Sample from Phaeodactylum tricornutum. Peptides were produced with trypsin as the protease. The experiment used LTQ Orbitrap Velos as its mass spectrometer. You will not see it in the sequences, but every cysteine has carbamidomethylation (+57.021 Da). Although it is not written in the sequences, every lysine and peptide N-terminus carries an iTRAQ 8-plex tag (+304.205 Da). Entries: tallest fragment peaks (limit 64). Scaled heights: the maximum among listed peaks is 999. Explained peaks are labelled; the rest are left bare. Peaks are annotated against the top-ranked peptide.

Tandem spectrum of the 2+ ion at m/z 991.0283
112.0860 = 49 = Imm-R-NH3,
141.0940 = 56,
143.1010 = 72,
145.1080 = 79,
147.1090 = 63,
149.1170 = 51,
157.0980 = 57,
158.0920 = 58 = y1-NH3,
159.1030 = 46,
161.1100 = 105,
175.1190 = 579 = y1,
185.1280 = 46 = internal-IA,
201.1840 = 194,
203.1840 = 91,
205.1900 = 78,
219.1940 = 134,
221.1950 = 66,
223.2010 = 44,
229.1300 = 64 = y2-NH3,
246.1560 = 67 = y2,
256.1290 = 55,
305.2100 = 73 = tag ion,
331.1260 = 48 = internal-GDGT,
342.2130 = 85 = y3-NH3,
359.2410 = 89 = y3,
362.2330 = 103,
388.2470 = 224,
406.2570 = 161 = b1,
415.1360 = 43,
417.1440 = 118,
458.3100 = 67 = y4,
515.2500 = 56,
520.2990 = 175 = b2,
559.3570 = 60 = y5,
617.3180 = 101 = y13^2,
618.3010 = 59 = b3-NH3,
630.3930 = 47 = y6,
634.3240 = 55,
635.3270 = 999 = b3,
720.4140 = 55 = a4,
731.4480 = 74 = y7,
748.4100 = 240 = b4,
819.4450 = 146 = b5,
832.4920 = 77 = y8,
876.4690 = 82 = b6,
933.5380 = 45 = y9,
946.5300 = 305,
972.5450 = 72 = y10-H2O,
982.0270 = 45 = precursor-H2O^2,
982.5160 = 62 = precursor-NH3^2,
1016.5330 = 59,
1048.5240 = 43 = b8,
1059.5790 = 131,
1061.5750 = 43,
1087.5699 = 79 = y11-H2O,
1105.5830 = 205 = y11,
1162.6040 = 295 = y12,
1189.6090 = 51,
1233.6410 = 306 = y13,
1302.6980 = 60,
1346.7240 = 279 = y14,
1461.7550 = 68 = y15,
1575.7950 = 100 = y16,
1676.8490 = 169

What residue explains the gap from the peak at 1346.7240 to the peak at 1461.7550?
Delta = 115.0310; match: aspartate (D) (residue mass 115.0269).

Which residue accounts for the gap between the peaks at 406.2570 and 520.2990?
Difference 114.0420, in line with asparagine (N) (residue mass 114.0429).

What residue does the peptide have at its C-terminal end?
That is arginine (R).

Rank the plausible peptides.
1. TNDIAGDGTTTATVLAR	99%

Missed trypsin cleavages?
It has none.